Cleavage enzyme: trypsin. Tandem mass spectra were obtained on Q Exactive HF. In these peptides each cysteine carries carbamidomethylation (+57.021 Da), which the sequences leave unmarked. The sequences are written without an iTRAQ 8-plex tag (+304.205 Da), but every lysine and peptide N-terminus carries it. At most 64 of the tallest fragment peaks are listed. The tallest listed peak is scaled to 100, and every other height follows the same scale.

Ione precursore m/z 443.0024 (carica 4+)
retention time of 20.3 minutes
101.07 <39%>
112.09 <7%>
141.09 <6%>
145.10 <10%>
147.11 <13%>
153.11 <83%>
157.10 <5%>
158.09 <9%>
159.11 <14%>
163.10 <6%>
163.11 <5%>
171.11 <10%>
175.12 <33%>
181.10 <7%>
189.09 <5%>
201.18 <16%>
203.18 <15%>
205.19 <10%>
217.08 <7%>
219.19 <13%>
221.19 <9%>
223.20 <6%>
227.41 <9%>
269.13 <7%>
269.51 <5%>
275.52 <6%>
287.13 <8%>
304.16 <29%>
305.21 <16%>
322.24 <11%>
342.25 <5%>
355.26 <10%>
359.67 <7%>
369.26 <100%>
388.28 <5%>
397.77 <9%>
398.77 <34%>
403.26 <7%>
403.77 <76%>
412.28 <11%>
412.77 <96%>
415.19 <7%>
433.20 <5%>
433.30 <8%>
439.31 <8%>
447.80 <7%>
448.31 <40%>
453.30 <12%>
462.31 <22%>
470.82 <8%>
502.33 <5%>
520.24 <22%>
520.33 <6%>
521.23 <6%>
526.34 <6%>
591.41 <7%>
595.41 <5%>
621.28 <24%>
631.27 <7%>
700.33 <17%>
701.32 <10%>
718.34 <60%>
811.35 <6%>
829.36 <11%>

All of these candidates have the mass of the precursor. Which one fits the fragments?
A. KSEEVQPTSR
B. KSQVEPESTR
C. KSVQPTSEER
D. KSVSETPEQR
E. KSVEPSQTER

Answer: C

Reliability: 99%
Ions assigned: 369.26 -> b1 2+, 412.77 -> b2 2+, 403.77 -> b2-H2O 2+, 718.34 -> y6, 101.07 -> imm Q, 175.12 -> y1, 304.16 -> y2, 621.28 -> y5, 520.24 -> y4, 462.31 -> b3 2+, 700.33 -> y6-H2O, 453.30 -> b3-H2O 2+, 829.36 -> y7-NH3, 701.32 -> y6-NH3, 158.09 -> y1-NH3, 287.13 -> y2-NH3, 112.09 -> imm R-NH3, 217.08 -> int(SE), 359.67 -> y6 2+, 415.19 -> y3-H2O, 526.34 -> b4 2+, 189.09 -> int(TS), 433.20 -> y3